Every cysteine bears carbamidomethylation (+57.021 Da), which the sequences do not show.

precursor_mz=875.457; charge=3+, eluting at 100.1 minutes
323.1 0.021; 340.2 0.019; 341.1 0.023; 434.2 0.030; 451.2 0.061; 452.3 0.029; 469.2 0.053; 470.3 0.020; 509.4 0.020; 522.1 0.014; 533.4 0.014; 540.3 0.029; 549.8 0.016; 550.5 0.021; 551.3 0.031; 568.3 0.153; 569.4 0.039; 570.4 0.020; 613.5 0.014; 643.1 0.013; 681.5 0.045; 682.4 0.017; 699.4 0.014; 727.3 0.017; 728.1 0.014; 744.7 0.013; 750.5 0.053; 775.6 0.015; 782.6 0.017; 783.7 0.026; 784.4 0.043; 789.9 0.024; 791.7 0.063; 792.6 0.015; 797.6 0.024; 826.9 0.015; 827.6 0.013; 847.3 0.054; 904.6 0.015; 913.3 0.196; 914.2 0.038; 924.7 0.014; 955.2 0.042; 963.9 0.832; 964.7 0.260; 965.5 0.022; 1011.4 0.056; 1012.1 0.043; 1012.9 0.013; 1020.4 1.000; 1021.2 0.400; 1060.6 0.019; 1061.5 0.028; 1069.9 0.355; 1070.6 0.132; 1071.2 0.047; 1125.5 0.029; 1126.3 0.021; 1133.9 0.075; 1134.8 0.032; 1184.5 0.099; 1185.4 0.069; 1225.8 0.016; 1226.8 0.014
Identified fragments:
mz,ion
797.6,y8+
913.3,y17++
963.9,y18++
1020.4,y19++
1069.9,y20++
1133.9,y21++
1184.5,y22++
341.1,b3-H2O+
469.2,b4-H2O+
568.3,b5-H2O+
470.3,b4-H2O+ isotope
569.4,b5-H2O+ isotope
Match: EQTQVITNEQIDEAIDRVIGGPAK
Match probability: 90%
Other possibilities: -
Chemical formula: C111H186N32O41
Calculated mass: 2623.3453 Da
From protein: ATP-dependent zinc metalloprotease FtsH (ftsH, Q601M7)
Species: Mesomycoplasma hyopneumoniae
Observed mass: 2623.349 Da

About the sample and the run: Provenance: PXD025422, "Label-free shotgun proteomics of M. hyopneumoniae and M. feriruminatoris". The study covers Mesomycoplasma hyopneumoniae 232 and Mycoplasma feriruminatoris. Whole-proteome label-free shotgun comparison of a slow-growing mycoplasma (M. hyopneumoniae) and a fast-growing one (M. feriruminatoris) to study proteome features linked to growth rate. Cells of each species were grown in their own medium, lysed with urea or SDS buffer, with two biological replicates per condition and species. Sample details: strain: 232; material: cells; medium: Hayflick medium without glucose with 0.5% sodium pyruvate; time: 48 h growth. Proteolysis: trypsin. Instrument: LTQ Orbitrap Velos; fragmentation: CID. Fragments were measured at unit resolution, so match them within 0.5 m/z.